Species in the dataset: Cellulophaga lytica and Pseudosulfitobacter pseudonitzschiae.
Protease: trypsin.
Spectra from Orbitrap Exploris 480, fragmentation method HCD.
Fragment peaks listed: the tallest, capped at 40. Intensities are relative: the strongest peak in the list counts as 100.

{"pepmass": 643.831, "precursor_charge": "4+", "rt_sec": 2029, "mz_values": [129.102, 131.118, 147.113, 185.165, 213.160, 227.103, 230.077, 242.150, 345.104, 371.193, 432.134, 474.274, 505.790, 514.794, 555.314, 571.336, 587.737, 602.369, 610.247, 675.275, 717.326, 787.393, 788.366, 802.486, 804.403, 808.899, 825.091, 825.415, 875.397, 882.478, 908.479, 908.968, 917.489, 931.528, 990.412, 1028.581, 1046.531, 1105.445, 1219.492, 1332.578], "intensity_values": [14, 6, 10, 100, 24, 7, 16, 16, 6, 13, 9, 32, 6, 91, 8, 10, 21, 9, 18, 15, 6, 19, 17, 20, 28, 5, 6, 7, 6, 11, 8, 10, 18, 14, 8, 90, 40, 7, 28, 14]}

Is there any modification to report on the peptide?
No, none to report.

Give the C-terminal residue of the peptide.
K (lysine).

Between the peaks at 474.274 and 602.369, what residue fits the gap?
Peak-to-peak difference 128.095; matches lysine (K), residue mass 128.095.

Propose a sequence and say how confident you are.
* VINDDSIAKDMNDLPESLKPMVK [very strong]

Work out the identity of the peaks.
- 129.10: y1-18
- 147.11: y1
- 185.17: a2
- 213.16: b2
- 227.10: internal PE
- 230.08: internal ND
- 345.10: internal NDD
- 432.13: internal NDDS
- 474.27: y4
- 505.79: y9-18^2
- 514.79: y9^2
- 555.31: internal PESLK
- 571.34: y10^2
- 602.37: y5
- 787.39: y21^3
- 802.49: y7
- 808.90: y14^2
- 908.48: y16^2
- 931.53: y8
- 1028.58: y9

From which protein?
ATP synthase subunit alpha (atpA, F0RHV5, Cellulophaga lytica), residues 311 to 333.

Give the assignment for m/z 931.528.
That's y8 at m/z 931.528, in other words the last 8 residues (ESLKPMVK), charge 1+.

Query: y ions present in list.
y1, y4, y5, y7, y8, y9, y10, y14, y16 and y21.